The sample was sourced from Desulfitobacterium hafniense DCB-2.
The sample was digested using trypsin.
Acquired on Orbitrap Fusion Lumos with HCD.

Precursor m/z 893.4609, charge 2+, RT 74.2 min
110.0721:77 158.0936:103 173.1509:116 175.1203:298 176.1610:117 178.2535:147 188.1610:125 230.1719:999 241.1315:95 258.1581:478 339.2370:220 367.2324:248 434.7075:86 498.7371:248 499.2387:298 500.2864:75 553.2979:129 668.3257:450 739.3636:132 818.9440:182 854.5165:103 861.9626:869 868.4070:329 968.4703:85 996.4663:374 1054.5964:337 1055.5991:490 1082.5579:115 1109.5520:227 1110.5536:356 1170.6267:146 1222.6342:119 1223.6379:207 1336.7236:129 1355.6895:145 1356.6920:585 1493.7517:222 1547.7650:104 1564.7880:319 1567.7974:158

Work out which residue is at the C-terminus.
Arginine, i.e. R.

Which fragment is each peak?
y1 (175.1203) | b1 (367.2324) | b3 (553.2979) | b4 (668.3257) | b5 (739.3636) | b6 (868.4070) | b6(2+) (434.7075) | b7 (996.4663) | b7(2+) (498.7371) | b8 (1109.5520) | b9 (1222.6342) | y1-NH3 (158.0936) | y2-CH4SO (258.1581) | y4-CH4SO (500.2864) | y7-CH4SO (854.5165) | y9-CH4SO (1054.5964) | y12-CH4SO (1355.6895) | a1 (339.2370) | a7 (968.4703) | imm. H (110.0721) | whole tag (230.1719) | b7(2+) M+1 (499.2387)

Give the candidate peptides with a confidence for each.
#1 (tmt)-HGEDAEQLILEM(ox)R 99%

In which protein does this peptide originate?
Serine--tRNA ligase (serS, B8FXX3), residues 64 to 76.

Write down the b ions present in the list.
b1, b3, b4, b5, b6, b7, b8 and b9.

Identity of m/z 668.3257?
Peak m/z 668.3257 -> b4: the first 4 residues (HGED), charge 1+.

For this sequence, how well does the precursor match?
A theoretical m/z of 893.4538 puts the error at +8.0 ppm.